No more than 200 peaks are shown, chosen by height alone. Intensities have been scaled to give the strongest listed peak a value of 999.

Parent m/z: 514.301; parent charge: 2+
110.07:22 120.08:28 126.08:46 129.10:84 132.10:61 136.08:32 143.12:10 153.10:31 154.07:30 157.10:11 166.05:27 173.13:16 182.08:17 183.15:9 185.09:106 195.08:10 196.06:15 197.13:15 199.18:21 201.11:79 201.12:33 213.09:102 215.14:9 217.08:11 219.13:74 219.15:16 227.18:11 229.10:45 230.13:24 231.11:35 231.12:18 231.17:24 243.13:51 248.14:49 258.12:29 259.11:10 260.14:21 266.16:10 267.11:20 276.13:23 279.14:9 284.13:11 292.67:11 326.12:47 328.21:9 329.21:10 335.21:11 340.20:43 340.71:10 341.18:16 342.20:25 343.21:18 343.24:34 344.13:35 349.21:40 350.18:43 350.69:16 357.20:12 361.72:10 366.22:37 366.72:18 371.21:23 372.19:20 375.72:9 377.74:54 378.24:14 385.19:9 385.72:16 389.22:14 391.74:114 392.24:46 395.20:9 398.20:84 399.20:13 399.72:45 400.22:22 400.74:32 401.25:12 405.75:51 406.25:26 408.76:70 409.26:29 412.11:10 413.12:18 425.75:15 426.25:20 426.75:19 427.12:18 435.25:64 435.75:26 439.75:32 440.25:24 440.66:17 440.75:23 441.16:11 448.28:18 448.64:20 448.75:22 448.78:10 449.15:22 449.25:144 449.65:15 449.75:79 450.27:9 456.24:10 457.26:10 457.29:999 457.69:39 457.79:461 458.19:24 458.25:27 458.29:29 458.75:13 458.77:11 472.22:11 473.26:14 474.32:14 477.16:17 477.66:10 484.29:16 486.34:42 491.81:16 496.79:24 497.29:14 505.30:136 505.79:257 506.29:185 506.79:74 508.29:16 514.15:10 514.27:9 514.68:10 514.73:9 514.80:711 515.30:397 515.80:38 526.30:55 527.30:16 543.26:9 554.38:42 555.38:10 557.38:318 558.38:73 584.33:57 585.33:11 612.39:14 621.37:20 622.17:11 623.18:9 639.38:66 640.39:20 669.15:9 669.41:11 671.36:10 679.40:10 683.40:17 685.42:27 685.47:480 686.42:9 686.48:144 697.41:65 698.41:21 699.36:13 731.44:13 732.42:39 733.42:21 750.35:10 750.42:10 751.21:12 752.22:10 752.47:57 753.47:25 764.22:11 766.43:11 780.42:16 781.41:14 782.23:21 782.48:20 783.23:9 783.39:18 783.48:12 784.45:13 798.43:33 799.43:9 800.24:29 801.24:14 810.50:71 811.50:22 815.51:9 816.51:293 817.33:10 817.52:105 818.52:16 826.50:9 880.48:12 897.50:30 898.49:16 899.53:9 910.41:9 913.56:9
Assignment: QFIIKHEL, 99%
PTMs: none
Elemental formula: C49H78N12O12
Cleavages seen: 6 of 7
Source protein: Anoctamin-10 (ANO10, Q9NW15)
Position in protein: 125-132
Organism: Homo sapiens
Ion assignments: [(505.79, "p-NH3²⁺"), (505.30, "p-H2O²⁺"), (398.20, "y3"), (639.38, "y5"), (132.10, "y1"), (752.47, "y6"), (526.30, "y4"), (243.13, "y2-H2O"), (248.14, "a2"), (439.75, "b7-H2O²⁺"), (258.12, "b2-H2O"), (120.08, "Imm-F"), (753.47, "y6 13C"), (276.13, "b2"), (371.21, "b3-H2O"), (110.07, "Imm-H"), (448.75, "b7²⁺"), (621.37, "y5-H2O"), (640.39, "y5 13C"), (372.19, "b3-NH3"), (527.30, "y4 13C"), (508.29, "y4-H2O"), (484.29, "b4-H2O"), (612.39, "b5-H2O"), (389.22, "b3"), (399.20, "y3 13C"), (259.11, "b2-NH3"), (750.42, "b6-NH3"), (375.72, "b6-NH3²⁺"), (450.27, "y7²⁺"), (899.53, "y7")]
Probable second peptide in the scan: DPMKARVVL (2+, m/z 514.80): b2 213.09, y2 231.17, b3 344.13, b4 472.22, y4 486.34, b5 543.26, y5 557.38, y6 685.47, b6 699.36, b7 798.43, y7 816.51, b8 897.50, y8 913.56

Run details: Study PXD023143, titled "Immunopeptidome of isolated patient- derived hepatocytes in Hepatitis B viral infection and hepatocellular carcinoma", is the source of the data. Derived from Homo sapiens. The sample: extract: HLA-I bound peptides (immunoprecipitation). The peptides were not produced by a protease digestion step. These are HCD spectra acquired on Orbitrap Fusion Lumos.